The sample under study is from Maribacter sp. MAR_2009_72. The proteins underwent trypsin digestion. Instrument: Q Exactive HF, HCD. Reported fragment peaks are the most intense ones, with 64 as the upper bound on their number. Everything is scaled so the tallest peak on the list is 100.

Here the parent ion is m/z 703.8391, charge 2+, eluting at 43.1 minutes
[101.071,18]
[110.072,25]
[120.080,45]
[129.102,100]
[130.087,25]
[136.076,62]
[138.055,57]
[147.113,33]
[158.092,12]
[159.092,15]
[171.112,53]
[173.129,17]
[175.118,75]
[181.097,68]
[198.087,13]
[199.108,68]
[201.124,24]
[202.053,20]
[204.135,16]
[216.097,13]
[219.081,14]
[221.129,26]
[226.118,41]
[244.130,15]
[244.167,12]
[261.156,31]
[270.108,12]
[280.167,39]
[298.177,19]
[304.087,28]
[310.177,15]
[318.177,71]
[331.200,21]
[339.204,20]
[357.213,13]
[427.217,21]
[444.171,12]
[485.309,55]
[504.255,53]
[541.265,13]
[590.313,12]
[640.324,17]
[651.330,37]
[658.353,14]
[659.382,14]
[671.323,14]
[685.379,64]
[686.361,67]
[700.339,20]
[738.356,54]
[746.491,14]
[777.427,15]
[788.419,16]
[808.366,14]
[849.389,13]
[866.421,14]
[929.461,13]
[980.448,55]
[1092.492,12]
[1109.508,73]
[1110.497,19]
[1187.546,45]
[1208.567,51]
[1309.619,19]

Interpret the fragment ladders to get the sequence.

Precursor at m/z 703.8391 and 2+, hence neutral mass 1405.664 Da.

y-ion ladder, read starting at the C-terminus, from H2O plus a proton (19.018):
y1 147.113: +128.095 = K
y2 204.135: +57.022 = G
y3 261.156: +57.021 = G
y4 318.177: +57.021 = G
y5 504.255: +186.078 = W
y6 651.330: +147.075 = F
y7 738.356: +87.026 = S
y8 866.421: +128.065 = Q
y9 980.448: +114.027 = N
y10 1109.508: +129.060 = E
y11 1208.567: +99.059 = V
y12 1309.619: +101.052 = T
The whole peptide (MH+) lies 97.05 above the last y ion, matching P

b ladder from the N-terminus, baseline proton = 1.007:
b2 199.108: +198.101 = a mass that would fit P + T
b3 298.177: +99.069 = V
b4 427.217: +129.040 = E
b5 541.265: +114.048 = N

For the matched peptide, PTVENQSFWGGGK, the calculated mass is 1405.663 Da.

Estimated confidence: near certain
Interpreted peaks:
101.071: immonium Q
120.080: immonium F
129.102: y1-H2O
130.087: y1-NH3
147.113: y1
159.092: immonium W
171.112: a2
173.129: internal TV-CO
181.097: b2-H2O
198.087: internal QS-H2O
199.108: b2
201.124: internal TV
204.135: y2
216.097: internal QS
244.130: y3-NH3
261.156: y3
280.167: b3-H2O
298.177: b3
318.177: y4
427.217: b4
504.255: y5
541.265: b5
651.330: y6
738.356: y7
849.389: y8-NH3
866.421: y8
980.448: y9
1092.492: y10-NH3
1109.508: y10
1208.567: y11
1309.619: y12